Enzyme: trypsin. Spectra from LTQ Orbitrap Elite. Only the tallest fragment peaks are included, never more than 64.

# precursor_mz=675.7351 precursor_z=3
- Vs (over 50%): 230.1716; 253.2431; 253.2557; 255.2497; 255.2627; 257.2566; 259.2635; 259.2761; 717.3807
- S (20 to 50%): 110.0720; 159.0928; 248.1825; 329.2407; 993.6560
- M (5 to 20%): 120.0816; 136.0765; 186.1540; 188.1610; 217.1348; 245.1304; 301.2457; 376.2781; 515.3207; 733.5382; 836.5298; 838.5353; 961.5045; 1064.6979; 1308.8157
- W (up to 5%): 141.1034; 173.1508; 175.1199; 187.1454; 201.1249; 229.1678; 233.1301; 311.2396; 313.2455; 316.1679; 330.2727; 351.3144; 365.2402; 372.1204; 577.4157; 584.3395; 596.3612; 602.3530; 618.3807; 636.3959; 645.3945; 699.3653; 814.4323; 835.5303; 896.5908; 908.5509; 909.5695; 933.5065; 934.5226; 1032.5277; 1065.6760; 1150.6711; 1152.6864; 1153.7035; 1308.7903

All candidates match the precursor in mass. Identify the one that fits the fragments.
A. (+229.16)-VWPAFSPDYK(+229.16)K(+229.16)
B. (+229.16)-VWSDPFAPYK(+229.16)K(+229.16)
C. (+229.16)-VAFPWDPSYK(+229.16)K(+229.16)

Final answer: B, (+229.16)-VWSDPFAPYK(+229.16)K(+229.16). How many b and y ions match? 5 for A, 11 for B and 4 for C.

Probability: 99%
Annotation: 120.0816 (imm F); 136.0765 (imm Y); 159.0928 (imm W); 230.1716 (intact tag); 301.2457 (a1+); 316.1679 (int PFA); 329.2407 (b1+); 376.2781 (y1+); 515.3207 (b2+); 584.3395 (b3-H2O+); 602.3530 (b3+); 618.3807 (int PYK(+229.16)); 699.3653 (b4-H2O+); 717.3807 (b4+); 733.5382 (y2+); 814.4323 (b5+); 933.5065 (a6+); 961.5045 (b6+); 993.6560 (y4+); 1064.6979 (y5+); 1308.8157 (y7+)